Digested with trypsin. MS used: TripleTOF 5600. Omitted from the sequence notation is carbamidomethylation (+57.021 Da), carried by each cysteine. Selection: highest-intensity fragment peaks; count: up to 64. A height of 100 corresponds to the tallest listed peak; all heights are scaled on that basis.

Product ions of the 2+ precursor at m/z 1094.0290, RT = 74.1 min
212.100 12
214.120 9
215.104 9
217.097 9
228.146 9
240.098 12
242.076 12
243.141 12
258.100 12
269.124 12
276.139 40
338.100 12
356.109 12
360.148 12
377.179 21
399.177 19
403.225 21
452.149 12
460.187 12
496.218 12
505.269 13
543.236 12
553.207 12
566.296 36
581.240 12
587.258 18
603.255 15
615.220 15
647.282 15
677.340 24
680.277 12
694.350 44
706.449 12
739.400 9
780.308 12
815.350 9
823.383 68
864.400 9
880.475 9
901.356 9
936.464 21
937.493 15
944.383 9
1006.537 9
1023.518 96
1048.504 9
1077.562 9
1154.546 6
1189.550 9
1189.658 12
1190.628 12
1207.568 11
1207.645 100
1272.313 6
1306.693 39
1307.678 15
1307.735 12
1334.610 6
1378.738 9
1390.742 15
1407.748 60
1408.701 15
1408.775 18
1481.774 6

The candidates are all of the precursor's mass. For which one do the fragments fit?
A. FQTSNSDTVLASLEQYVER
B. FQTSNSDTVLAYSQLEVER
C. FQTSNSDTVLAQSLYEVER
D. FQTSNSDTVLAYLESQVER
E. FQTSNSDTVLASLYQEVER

Selected: A, FQTSNSDTVLASLEQYVER.

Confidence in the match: almost certain
Identified fragments:
1207.645  y10
1023.518  y8
823.383  y6
1407.748  y12
694.350  y5
276.139  b2
1306.693  y11
566.296  y4
403.225  y3
377.179  b3
936.464  y7
647.282  b6-H2O
1390.742  y12-NH3
780.308  b7
1190.628  y10-NH3